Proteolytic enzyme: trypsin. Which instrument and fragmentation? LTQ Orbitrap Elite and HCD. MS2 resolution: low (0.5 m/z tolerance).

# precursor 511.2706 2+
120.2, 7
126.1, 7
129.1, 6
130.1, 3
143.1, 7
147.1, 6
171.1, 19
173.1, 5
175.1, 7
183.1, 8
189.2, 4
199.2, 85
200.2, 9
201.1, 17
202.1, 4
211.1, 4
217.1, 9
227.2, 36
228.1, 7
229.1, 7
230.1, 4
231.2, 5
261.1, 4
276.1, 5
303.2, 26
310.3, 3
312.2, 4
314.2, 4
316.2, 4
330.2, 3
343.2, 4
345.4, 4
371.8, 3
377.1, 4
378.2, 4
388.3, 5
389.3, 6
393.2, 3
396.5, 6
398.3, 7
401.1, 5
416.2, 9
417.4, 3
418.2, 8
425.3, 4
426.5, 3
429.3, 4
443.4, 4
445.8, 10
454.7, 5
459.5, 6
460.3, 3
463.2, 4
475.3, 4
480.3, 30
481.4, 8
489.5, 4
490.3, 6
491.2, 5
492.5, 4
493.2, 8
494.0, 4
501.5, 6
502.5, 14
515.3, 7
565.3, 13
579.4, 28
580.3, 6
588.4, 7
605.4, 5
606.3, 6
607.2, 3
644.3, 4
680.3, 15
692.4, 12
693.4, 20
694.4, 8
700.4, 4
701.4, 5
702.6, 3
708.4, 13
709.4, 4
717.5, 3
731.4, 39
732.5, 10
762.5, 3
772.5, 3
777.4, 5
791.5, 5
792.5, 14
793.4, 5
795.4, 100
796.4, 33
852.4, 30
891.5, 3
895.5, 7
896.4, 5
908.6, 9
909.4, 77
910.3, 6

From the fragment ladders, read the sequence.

The precursor at m/z 511.2706, charge 2+, has a neutral mass of 1020.527 Da.

For the y series, read from the C-terminus and start from water plus a proton (19.018):
y1 175.1: +156.1 = R
y2 276.1: +101.0 = T
y4 480.3: +204.2 = a gap that could be C + T, or F + G, or G + M(+15.99)
y5 579.4: +99.1 = V
y6 708.4: +129.0 = E
y7 795.4: +87.0 = S
y8 908.6: +113.2 = L/I
From the final y ion to the full peptide (MH+): 112.9 = L/I

b ladder, read from the N-terminal end, beginning with a proton (1.007):
b2 227.2: +226.2 = a gap that could be E + P, or L/I + L/I
b3 314.2: +87.0 = S
b4 443.4: +129.2 = E

Sequence with mass gaps: LLSEV<204.2>TR. Any L could be I.

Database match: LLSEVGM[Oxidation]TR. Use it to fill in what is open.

GM[Oxidation] accounts for the 204.2 gap (calc. 204.057).
The peptide's calculated mass is 1020.527 Da.

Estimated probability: 0.99
Peak assignments: y1 = 175.1; y2 = 276.1; y4 = 480.3; y5 = 579.4; y6 = 708.4; y7 = 795.4; y8 = 908.6; b2 = 227.2; b3 = 314.2; b4 = 443.4; y7-H2O = 777.4; y8-H2O^2+ = 445.8; b4-H2O = 425.3; a2 = 199.2; prec-H2O^2+ = 502.5; y4 M+1 = 481.4; y5 M+1 = 580.3; y6 M+1 = 709.4; y7 M+1 = 796.4